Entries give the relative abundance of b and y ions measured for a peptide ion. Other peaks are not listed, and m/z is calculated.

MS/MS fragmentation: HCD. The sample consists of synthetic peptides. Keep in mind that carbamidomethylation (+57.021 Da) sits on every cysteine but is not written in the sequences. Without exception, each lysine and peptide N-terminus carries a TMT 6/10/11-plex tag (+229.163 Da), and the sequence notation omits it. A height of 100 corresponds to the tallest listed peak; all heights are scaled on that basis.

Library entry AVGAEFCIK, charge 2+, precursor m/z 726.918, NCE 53
301.207; 100 "b1"
376.276; 19 "y1"
400.276; 27 "b2"
457.297; 39 "b3"
489.360; 4 "y2"
528.334; 20 "b4"
649.390; 2 "y3"
657.377; 15 "b5"
804.445; 2 "b6"

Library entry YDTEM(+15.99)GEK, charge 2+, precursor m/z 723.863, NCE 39
376.276; 55 "y1"
393.234; 37 "b1"
505.318; 10 "y2"
508.260; 100 "b2"
562.340; 43 "y3"
609.308; 18 "b3"
709.375; 6 "y4"
738.351; 40 "b4"
838.418; 2 "y5"
885.386; 3 "b5"
939.465; 7 "y6"
1054.492; 3 "y7"
1071.450; 3 "b7"

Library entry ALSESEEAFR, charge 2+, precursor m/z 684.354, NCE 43
175.119; 100 "y1"
301.207; 82 "b1"
322.187; 14 "y2"
393.224; 54 "y3"
414.291; 37 "b2"
501.323; 28 "b3"
522.267; 33 "y4"
630.366; 41 "b4"
651.310; 6 "y5"
717.398; 26 "b5"
738.342; 28 "y6"
846.441; 38 "b6"
867.384; 5 "y7"
954.416; 16 "y8"
975.483; 32 "b7"
1046.520; 10 "b8"
1067.500; 13 "y9"

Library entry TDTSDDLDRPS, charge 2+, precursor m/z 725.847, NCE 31
203.103; 26 "y2"
331.218; 7 "b1"
359.204; 66 "y3"
446.245; 46 "b2"
587.315; 62 "y5"
624.799; 100 "b9²⁺"
634.325; 9 "b4"
673.325; 14 "b10²⁺"
702.342; 42 "y6"
749.352; 40 "b5"
864.378; 68 "b6"
977.462; 12 "b7"
1005.448; 23 "y9"
1092.489; 46 "b8"
1120.475; 7 "y10"

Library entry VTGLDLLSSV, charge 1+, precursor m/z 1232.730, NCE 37
329.239; 27 "b1"
430.286; 13 "b2"
487.308; 20 "b3"
600.392; 11 "b4"
715.419; 100 "b5"
828.503; 25 "b6"
941.587; 9 "b7"
1028.619; 3 "b8"

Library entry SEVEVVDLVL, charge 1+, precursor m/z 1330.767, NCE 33
317.202; 4 "b1"
446.245; 20 "b2"
545.313; 20 "b3"
674.356; 68 "b4"
773.424; 59 "b5"
872.493; 34 "b6"
987.520; 100 "b7"
1100.604; 39 "b8"
1199.672; 21 "b9"

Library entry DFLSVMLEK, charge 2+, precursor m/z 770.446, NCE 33
345.197; 97 "b1"
376.276; 89 "y1"
492.266; 72 "b2"
505.318; 44 "y2"
605.350; 86 "b3"
618.402; 60 "y3"
692.382; 86 "b4"
749.443; 93 "y4"
791.450; 77 "b5"
848.511; 15 "y5"
922.491; 74 "b6"
935.543; 100 "y6"
1035.575; 23 "b7"
1048.627; 46 "y7"
1164.617; 41 "b8"
1195.696; 65 "y8"

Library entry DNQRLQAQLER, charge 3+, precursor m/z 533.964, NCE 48
175.119; 100 "y1"
304.162; 10 "y2"
345.197; 37 "b1"
372.204; 14 "b4²⁺"
372.704; 7 "y6²⁺"
417.246; 9 "y3"
428.746; 5 "b5²⁺"
429.246; 3 "y7²⁺"
459.240; 23 "b2"
492.775; 15 "b6²⁺"
545.304; 7 "y4"
587.299; 15 "b3"
592.323; 11 "b8²⁺"
616.341; 17 "y5"
628.347; 6 "y10²⁺"
713.386; 2 "b10²⁺"
744.400; 9 "y6"
856.484; 2 "b5"
857.484; 9 "y7"

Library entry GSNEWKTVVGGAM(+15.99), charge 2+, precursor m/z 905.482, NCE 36
166.053; 41 "y1"
237.090; 10 "y2"
287.192; 19 "b1"
294.112; 4 "y3"
351.133; 8 "y4"
374.224; 10 "b2"
450.202; 5 "y5"
488.267; 18 "b3"
580.827; 58 "b6²⁺"
617.309; 44 "b4"
631.351; 86 "b7²⁺"
680.885; 100 "b8²⁺"
730.419; 62 "b9²⁺"
758.930; 32 "b10²⁺"
787.441; 39 "b11²⁺"
803.389; 15 "b5"
822.959; 20 "b12²⁺"
1160.646; 6 "b6"
1261.694; 6 "b7"
1360.763; 5 "b8"